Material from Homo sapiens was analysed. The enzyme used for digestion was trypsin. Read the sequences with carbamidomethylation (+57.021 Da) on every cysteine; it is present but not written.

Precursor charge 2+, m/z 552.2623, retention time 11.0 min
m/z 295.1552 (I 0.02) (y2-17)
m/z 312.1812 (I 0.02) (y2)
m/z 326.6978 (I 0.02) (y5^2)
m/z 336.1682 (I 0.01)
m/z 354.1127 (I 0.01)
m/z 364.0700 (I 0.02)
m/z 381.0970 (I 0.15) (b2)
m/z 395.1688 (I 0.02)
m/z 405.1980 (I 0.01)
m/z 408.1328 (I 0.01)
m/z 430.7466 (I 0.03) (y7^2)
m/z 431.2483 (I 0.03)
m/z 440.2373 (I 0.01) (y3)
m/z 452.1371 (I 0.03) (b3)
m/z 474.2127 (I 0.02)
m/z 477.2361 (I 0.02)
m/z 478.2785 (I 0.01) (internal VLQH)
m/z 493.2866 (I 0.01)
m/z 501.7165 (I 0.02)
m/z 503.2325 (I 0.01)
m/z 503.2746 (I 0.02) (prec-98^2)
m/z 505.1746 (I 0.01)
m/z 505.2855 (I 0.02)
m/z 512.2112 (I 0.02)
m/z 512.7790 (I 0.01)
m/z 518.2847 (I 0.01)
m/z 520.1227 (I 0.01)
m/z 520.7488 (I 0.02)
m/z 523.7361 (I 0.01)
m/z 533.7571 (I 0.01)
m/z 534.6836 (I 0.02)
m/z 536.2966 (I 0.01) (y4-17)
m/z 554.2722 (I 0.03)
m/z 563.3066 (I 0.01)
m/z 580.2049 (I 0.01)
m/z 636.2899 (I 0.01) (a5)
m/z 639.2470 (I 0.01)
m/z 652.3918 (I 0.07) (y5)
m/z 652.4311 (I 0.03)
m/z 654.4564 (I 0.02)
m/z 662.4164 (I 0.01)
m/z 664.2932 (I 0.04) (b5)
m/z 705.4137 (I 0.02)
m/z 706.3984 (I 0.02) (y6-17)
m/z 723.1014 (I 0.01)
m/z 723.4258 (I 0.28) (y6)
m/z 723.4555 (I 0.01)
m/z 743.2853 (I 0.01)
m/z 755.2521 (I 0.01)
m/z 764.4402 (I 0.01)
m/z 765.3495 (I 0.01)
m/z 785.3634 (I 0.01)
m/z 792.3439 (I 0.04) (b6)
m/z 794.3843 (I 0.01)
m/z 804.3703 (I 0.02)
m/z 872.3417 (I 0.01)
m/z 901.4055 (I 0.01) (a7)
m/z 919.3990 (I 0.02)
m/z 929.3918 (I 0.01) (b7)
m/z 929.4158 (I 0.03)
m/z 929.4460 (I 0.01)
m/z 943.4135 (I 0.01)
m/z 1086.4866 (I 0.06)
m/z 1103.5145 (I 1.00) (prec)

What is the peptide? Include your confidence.
Y[Phospho]HAVLQHR (near certain, 99%)

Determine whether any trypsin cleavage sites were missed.
None.

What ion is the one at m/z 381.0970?
It is b2 at m/z 381.0970: the first 2 residues (YH), charge 1+.